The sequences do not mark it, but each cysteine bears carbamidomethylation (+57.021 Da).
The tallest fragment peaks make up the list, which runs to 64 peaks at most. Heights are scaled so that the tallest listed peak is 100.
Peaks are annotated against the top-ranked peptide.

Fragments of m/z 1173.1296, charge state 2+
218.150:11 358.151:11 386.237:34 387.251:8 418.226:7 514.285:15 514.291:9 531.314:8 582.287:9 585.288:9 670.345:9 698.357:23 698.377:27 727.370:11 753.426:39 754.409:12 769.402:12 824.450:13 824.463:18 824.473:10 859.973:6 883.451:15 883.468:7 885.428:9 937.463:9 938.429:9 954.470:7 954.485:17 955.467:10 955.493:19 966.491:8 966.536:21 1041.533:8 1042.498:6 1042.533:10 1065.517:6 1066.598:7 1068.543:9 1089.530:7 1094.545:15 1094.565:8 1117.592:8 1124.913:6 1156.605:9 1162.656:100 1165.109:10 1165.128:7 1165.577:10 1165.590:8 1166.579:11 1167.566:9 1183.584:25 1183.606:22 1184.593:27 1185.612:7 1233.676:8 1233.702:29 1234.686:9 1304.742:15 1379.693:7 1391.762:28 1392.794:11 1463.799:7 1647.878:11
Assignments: 218.150: y2 +AK; 386.237: y4 +PA; 514.291: y6 +GA; 753.426: y9 +PAA; 824.463: y10 +A; 966.536: y12 +AA; 1162.656: y14 +PV; 1233.702: y15 +A; 1304.742: y16 +A; 1391.762: y17 +S; 1647.878: y20 +ANA; 824.450: y20++; 585.288: b5; 698.377: b6 +I; 769.402: b7 +A; 883.451: b8 +N; 954.485: b9 +A; 1041.533: b10 +S; 1183.606: b12 +AA; 1379.693: b14 +PV; 937.463: b9-NH3; 1094.545: b11-H2O; 1165.590: b12-H2O; 1166.579: b12-NH3; 955.493: b9 isotope; 1042.533: b10 isotope
Suggested sequence: NIDELIANASAAPVAAAPAAGAPAAK
Confidence in the match: confident
Alternatives: -
Mods: none
Formula: C102H169N29O34
Source protein: Large ribosomal subunit protein P1 (rpl12, A0ABY6HWP2)
Protein positions: 49-74
Protein's organism: Candidatus Lokiarchaeum
Measured neutral mass: 2344.245 Da

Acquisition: The biological source of the sample is Candidatus Lokiarchaeum ossiferum. Experimental condition: material: formaldehyde-crosslinked cell lysate; treatment: IgG beads (control); extract: immunoprecipitation, on-bead digest. Digestion protease: trypsin. Recorded on timsTOF HT.